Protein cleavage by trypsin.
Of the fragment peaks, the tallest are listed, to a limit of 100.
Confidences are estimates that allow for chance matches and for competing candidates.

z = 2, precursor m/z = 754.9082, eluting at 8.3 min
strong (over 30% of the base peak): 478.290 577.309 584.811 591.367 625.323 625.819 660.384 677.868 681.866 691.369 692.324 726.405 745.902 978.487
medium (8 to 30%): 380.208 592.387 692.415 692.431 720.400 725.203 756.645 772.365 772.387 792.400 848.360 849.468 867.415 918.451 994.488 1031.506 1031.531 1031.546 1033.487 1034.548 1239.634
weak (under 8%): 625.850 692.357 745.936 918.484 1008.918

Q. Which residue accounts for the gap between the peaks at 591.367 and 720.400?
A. Gap: 129.033 | Match: glutamate (E) | Residue mass: 129.043

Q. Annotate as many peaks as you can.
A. 660.384 = y5, 918.451 = y7 +EE, 1031.531 = y8 +L, 584.811 = y9(2+) +H, 1239.634 = y10 +A, 726.405 = y12(2+) +VL, 591.367 = b6, 720.400 = b7 +E, 849.468 = b8 +E, 978.487 = b9 +E, 625.323 = b11(2+) +RD, 681.866 = b12(2+) +L, 772.387 = y6-NH3, 692.415 = a7, 745.902 = prec-H2O(2+)

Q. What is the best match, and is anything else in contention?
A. GVLAHLEEERDLK [firm]

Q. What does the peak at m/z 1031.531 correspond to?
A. What appears at m/z 1031.531 is y8, namely the last 8 residues (LEEERDLK), charge 1+.

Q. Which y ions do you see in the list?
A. y5, y7, y8, y9, y10 and y12.